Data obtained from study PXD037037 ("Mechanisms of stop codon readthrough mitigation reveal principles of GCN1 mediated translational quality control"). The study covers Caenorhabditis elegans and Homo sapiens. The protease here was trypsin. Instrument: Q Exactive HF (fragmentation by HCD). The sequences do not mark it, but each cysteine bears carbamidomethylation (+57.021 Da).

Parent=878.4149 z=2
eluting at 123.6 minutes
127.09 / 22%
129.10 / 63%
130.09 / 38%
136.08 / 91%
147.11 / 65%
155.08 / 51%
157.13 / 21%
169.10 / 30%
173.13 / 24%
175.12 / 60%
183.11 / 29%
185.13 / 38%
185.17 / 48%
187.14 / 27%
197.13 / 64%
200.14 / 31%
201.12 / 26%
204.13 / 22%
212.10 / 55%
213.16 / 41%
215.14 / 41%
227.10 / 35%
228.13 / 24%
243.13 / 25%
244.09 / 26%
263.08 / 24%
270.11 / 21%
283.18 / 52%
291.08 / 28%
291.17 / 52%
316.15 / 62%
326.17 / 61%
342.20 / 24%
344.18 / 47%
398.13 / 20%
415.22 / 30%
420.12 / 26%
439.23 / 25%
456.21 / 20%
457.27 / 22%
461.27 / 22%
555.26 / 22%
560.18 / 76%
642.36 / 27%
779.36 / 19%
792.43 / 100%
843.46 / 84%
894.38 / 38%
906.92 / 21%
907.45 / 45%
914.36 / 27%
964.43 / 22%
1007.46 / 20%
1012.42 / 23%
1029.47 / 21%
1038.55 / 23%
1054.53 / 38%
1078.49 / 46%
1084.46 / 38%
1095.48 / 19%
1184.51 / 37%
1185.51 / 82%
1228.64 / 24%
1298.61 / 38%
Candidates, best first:
- SSQDGNLFDPSFAVSGK [90%]
Calculated mass: 1754.8111 Da | Error: +2.3 ppm | Bonds covered: 7 of 16 | Measured neutral mass: 1754.815 Da
Annotated peaks: 147.11 = y1, 204.13 = y2, 291.17 = y3, 461.27 = y5, 792.43 = y8, 907.45 = y9, 1054.53 = y10, 129.10 = y1-18, 130.09 = y1-17